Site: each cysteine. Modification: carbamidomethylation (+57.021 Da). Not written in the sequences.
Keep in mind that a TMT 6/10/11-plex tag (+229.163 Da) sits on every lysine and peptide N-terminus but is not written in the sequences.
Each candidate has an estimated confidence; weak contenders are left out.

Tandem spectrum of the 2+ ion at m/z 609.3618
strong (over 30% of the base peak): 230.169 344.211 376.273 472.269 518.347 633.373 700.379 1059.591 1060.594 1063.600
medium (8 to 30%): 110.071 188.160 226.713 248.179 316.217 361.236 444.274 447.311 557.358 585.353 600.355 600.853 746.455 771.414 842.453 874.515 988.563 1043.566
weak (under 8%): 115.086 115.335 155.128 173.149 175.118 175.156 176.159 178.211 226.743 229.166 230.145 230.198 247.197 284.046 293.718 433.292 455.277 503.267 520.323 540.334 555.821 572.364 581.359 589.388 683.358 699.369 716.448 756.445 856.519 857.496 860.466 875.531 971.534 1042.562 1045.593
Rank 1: NQIDAAK
Reliability: near certain
Runners-up: none found
Modified residues: only the fixed ones | Precursor error: -7.5 ppm | Share of listed intensity explained: 62%
What each peak is:
- tag ion, 230.169
- b4, 700.379
- y3, 518.347
- b2, 472.269
- y4, 633.373
- b1, 344.211
- y1, 376.273
- p-NH3^2+, 600.853
- b5, 771.414
- y2, 447.311
- b3, 585.353
- y5, 746.455
- a2, 444.274
- b6, 842.453
- y6, 874.515
- a1, 316.217
- p-H2O^2+, 600.355
- a3, 557.358
- b4-NH3, 683.358
- y6-NH3, 857.496
- y6 13C, 875.531

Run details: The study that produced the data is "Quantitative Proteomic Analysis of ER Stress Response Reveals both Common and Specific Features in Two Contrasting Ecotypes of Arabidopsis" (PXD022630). The sample was sourced from Arabidopsis thaliana. Conditions of this sample: material: whole seedlings. Digestion enzyme: trypsin. How were the spectra acquired? On Q Exactive, using HCD.